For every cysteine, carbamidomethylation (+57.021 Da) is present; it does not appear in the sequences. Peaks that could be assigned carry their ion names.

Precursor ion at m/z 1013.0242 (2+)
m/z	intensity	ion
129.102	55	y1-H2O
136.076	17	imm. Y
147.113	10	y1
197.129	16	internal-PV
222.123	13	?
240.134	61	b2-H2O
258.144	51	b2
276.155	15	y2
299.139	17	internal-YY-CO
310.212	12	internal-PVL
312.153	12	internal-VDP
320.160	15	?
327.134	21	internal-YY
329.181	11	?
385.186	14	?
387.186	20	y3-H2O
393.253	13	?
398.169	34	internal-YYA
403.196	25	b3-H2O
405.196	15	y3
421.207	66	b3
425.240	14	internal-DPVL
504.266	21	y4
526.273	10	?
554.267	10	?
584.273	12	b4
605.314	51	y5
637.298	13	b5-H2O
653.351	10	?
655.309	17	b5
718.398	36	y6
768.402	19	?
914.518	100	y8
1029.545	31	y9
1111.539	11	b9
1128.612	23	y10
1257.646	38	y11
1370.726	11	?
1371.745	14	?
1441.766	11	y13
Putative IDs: {"EKYYAIEVDPVLTVEEK": 0.99}
Formula: C93H145N19O31 | Calculated monoisotopic mass: 2024.0354 Da | Bonds covered: 14 of 16 | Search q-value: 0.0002

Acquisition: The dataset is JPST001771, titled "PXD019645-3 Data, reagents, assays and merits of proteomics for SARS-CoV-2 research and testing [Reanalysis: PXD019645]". Conditions of this sample: material: cells. Proteins were subjected to digestion with trypsin. Tandem mass spectra were obtained on Orbitrap Fusion Lumos.